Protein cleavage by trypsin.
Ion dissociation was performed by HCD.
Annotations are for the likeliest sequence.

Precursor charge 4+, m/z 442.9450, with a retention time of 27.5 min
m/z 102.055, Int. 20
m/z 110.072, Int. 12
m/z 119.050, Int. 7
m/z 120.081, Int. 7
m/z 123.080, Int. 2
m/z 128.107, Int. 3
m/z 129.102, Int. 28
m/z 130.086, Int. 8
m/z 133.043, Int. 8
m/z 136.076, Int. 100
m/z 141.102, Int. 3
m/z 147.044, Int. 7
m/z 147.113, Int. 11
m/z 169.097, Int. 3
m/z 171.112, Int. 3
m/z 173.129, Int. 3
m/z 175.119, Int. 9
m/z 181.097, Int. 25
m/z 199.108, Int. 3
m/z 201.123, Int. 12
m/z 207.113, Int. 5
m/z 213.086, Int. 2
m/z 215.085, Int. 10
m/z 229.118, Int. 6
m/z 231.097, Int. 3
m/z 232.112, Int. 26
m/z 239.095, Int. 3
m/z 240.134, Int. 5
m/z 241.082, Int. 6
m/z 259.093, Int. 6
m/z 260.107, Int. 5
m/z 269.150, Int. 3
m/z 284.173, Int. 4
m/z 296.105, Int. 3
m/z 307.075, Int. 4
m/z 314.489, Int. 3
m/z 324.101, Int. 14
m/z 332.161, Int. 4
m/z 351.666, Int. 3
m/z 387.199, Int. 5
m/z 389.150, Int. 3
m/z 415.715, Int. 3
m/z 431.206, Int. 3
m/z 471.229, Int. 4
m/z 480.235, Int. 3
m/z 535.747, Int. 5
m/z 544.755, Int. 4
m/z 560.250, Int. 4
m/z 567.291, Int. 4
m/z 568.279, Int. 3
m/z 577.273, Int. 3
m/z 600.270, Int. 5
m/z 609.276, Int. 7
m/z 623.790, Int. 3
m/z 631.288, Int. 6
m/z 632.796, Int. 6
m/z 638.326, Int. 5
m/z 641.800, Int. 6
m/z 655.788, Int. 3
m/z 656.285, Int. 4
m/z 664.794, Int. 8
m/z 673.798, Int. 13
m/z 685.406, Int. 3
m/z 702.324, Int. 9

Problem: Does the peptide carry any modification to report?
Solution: Yes. Mods: carbamidomethylation on C2 and oxidation on M12.

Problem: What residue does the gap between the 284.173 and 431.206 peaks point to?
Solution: Between the peaks lies a gap of 147.033, matching methionine (M) with oxidation, for which the residue mass is 147.035.

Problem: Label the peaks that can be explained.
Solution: 102.055 Imm-E | 110.072 Imm-H | 129.102 y1-18 | 130.086 y1-17 | 133.043 Imm-C(cam) | 136.076 Imm-Y | 147.113 y1 | 201.123 int VE-28 | 229.118 int VE | 231.097 int EE-28 | 232.112 int C[+57.0215]V-28 | 241.082 int EE-18 | 259.093 int EE | 260.107 int C[+57.0215]V | 284.173 y2 | 296.105 a2 | 324.101 b2 | 351.666 y6^2 | 389.150 int C[+57.0215]VE | 415.715 y7^2 | 431.206 y3 | 471.229 y8-18^2 | 480.235 y8^2 | 535.747 y9-18^2 | 544.755 y9^2 | 560.250 y4 | 567.291 y5-64 | 600.270 y10-18^2 | 609.276 y10^2 | 631.288 y5 | 638.326 y6-64 | 641.800 y11-64^2 | 664.794 y11-18^2 | 673.798 y11^2 | 702.324 y6

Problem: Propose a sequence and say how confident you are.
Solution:
1. YC[+57.0215]VEEEEKAAEM[+15.9949]HK, probability 0.99

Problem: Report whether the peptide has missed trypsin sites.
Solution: The enzyme failed to cut after K8, giving a count of 1.

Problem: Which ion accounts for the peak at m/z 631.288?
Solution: That peak, m/z 631.288, is y5: the last 5 residues (AEMHK), charge 1+.

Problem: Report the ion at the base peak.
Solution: At m/z 136.076 the ion is Imm-Y, which denotes the immonium ion of tyrosine.